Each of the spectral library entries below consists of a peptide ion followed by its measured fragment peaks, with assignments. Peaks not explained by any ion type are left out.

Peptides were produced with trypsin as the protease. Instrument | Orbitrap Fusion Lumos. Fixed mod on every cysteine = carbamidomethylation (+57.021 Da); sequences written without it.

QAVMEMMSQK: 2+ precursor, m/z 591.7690
<pre>
101.071;42% (a1)
104.053;27% (immonium M)
129.102;26% (y1-H2O)
130.086;12% (y1-NH3)
147.113;22% (y1)
172.108;37% (a2)
182.092;42% (b2-H2O)
183.076;10% (b2-NH3)
200.103;35% (b2)
216.098;31% (internal SQ)
258.144;20% (y2-NH3)
261.090;34% (internal ME)
275.171;15% (y2)
281.161;20% (b3-H2O)
282.143;32% (b3-NH3)
299.171;28% (b3)
360.159;11% (internal VME)
362.203;63% (y3)
392.130;19% (internal MEM)
413.186;12% (b4-NH3)
493.244;29% (y4)
541.244;19% (b5-H2O)
542.232;13% (b5-NH3)
624.283;67% (y5)
672.282;33% (b6-H2O)
735.312;20% (y6-H2O)
753.326;82% (y6)
803.323;16% (b7-H2O)
884.366;100% (y7)
890.359;11% (b8-H2O)
983.436;58% (y8)
1054.468;16% (y9)
</pre>
Chance of being right: 0.99

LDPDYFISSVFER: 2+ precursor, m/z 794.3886
<pre>
120.080;4% (immonium F)
136.076;7% (immonium Y)
158.093;1% (y1-NH3)
175.119;14% (y1)
185.092;15% (internal DP-CO)
201.123;9% (a2)
213.087;66% (internal DP)
229.117;6% (b2)
233.164;2% (internal FI-CO)
251.102;2% (internal DY-CO)
261.159;2% (internal FI)
277.118;2% (internal FE)
279.097;3% (internal DY)
283.142;5% (internal YF-CO)
287.136;2% (y2-NH3)
304.161;2% (y2)
311.139;4% (internal YF)
328.114;11% (internal DPD)
376.149;47% (internal PDY)
426.166;2% (internal DYF)
434.203;7% (y3-NH3)
441.198;2% (b4)
451.230;8% (y3)
491.177;3% (internal DPDY)
523.217;20% (internal PDYF)
539.251;1% (internal DYFI)
550.296;4% (y4)
604.263;6% (b5)
636.299;3% (internal PDYFI)
637.328;14% (y5)
707.341;3% (y6-NH3)
724.361;100% (y6)
751.330;4% (b6)
819.428;1% (y7-H2O)
837.445;84% (y7)
966.503;1% (y8-H2O)
967.486;2% (y8-NH3)
984.513;94% (y8)
1130.557;1% (y9-NH3)
1147.576;56% (y9)
1262.604;35% (y10)
1359.657;28% (y11)
</pre>
Chance of being right: 0.99

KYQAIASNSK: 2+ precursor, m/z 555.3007
<pre>
129.102;100% (y1-H2O)
234.145;19% (y2)
292.164;21% (b2)
435.222;23% (y4)
506.255;33% (y5)
546.794;22% (prec-NH3++)
619.339;23% (y6)
690.381;39% (y7)
801.412;29% (y8-NH3)
818.440;26% (y8)
981.504;40% (y9)
</pre>
Chance of being right: 0.99